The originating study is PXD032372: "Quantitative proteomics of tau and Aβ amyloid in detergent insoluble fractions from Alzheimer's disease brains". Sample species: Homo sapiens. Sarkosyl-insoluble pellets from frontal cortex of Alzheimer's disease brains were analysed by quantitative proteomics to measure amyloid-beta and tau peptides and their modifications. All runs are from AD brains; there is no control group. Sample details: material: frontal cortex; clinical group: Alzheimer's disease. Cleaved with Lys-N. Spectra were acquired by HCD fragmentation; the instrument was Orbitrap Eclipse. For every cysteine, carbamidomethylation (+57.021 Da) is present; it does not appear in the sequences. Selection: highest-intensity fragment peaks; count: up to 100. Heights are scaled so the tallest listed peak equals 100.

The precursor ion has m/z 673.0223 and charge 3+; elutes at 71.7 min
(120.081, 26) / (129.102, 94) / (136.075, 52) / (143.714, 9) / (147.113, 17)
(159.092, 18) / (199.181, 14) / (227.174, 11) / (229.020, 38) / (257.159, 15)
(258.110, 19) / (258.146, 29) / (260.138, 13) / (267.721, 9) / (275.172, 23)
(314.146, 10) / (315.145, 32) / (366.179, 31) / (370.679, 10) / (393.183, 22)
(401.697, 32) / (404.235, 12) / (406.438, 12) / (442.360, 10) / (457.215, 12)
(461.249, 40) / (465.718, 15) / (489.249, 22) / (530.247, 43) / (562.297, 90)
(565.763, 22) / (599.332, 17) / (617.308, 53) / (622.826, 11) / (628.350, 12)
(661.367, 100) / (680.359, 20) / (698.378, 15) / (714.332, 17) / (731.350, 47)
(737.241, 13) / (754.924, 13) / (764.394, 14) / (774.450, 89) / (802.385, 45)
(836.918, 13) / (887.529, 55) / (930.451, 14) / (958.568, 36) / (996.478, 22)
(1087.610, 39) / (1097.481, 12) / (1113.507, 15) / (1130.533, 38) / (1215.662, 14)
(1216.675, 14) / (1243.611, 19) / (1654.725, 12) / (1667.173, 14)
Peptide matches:
1) KCSLQNAQEALIVTWQK - 99%
Formula: C88H145N25O27S
Calculated monoisotopic mass: 2016.0462 Da
Mass error: -0.6 ppm
Share of listed intensity explained: 76%
Protein: OX-2 membrane glycoprotein (CD200, P41217)
Neutral mass: 2016.045 Da
Residues the ladder does not order: K1-L4
Fragment matches:
y_1-H2O	129.102
y_1	147.113
imm(W)	159.092
int. LI-CO	199.181
int. LI	227.174
y_2-H2O	257.159
int. QE	258.110
y_2-NH3	258.146
y_2	275.172
int. QNA	314.146
int. WQ	315.145
b_6 2+	366.179
b_7-NH3 2+	393.183
b_7 2+	401.697
b_8-NH3 2+	457.215
y_3	461.249
b_4	489.249
b_9 2+	530.247
y_4	562.297
b_10 2+	565.763
y_10-H2O 2+	599.332
b_5	617.308
y_5	661.367
b_6-NH3	714.332
b_6	731.350
y_6	774.450
b_7	802.385
y_7	887.529
b_8	930.451
y_8	958.568
y_9	1087.610
b_10-NH3	1113.507
b_10	1130.533
y_10	1215.662
y_10 isotope	1216.675
b_11	1243.611